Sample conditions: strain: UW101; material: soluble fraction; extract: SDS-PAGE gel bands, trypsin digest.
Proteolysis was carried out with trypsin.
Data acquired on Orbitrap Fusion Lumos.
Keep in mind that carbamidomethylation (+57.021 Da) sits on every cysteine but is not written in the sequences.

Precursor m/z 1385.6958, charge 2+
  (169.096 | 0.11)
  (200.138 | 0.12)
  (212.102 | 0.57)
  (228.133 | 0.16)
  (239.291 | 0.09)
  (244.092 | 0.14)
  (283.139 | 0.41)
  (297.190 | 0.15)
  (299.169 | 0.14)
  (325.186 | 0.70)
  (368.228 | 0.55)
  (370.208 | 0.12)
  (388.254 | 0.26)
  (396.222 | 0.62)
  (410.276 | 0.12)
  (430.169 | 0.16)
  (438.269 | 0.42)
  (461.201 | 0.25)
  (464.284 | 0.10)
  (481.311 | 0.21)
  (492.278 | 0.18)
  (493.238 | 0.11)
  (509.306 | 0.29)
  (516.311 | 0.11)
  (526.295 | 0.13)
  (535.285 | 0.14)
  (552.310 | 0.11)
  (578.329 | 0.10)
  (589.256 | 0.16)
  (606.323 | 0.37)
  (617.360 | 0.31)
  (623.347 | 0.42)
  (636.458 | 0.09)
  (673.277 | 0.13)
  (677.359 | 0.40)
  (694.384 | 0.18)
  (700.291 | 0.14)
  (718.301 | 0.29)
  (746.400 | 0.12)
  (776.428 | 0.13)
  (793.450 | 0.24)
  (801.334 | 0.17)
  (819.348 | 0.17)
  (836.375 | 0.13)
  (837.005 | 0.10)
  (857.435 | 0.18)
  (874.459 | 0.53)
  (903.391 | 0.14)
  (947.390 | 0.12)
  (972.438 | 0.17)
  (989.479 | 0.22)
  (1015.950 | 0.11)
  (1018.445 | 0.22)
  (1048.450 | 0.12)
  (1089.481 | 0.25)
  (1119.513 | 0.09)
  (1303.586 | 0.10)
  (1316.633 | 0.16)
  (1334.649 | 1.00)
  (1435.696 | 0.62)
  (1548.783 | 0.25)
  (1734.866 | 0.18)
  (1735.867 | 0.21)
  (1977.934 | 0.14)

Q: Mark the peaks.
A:
388.254 y4
516.311 y5
617.360 y6
746.400 y7
874.459 y8
989.479 y9
1334.649 y12
1435.696 y13
1548.783 y14
1734.866 y15
1977.934 y17
169.096 b2
283.139 b3
396.222 b4
509.306 b5
623.347 b6
694.384 b7
793.450 b8
857.435 y8-NH3
1316.633 y12-H2O
492.278 b5-NH3
606.323 b6-NH3
677.359 b7-NH3
776.428 b8-NH3
368.228 a4
481.311 a5
200.138 internal NI-CO
212.102 internal PN
228.133 internal NI
244.092 internal NE
299.169 internal LNA
325.186 internal PNI
370.208 internal QAAV
430.169 internal NEW
438.269 internal PNIL
461.201 internal PTFD
552.310 internal PNILN
589.256 internal PTFDQ
718.301 internal PTFDQE
1735.867 y15 iso1

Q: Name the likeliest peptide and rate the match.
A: APNILNAVNEWLTPTFDQETQAAVK
P(correct): 0.99
Other contenders: none in contention